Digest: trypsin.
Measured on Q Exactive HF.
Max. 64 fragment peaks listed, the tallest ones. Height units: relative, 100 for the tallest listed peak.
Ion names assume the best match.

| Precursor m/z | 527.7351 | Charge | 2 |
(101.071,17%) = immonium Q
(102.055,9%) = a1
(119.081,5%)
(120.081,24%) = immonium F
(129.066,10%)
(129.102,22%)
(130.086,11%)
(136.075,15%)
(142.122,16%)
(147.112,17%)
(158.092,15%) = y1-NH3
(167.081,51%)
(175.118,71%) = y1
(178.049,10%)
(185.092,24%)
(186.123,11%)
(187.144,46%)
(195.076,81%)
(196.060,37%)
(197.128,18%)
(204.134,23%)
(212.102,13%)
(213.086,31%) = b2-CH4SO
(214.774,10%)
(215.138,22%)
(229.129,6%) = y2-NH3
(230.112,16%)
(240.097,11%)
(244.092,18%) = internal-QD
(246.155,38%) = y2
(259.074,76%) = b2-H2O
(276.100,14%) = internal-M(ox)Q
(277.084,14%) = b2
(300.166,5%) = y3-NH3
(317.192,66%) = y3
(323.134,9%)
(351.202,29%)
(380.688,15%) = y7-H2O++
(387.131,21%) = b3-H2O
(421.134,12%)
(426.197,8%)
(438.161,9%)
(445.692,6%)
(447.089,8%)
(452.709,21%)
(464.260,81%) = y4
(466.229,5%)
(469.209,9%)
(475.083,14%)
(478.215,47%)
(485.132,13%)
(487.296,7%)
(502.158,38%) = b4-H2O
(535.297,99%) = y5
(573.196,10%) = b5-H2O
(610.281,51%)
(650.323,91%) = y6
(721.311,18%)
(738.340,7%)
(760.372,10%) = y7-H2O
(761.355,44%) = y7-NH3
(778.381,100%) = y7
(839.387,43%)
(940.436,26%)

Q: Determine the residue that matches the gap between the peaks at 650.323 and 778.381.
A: A residue mass of 128.059, that of glutamine (Q), matches the observed gap of 128.058.

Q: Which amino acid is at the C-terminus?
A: Arginine, written R.

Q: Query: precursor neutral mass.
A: 1053.456 Da = 2 × (m/z − 1.00728).

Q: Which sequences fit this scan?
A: EM(ox)QDAFAAR, probability 0.99

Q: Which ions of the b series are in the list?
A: b2.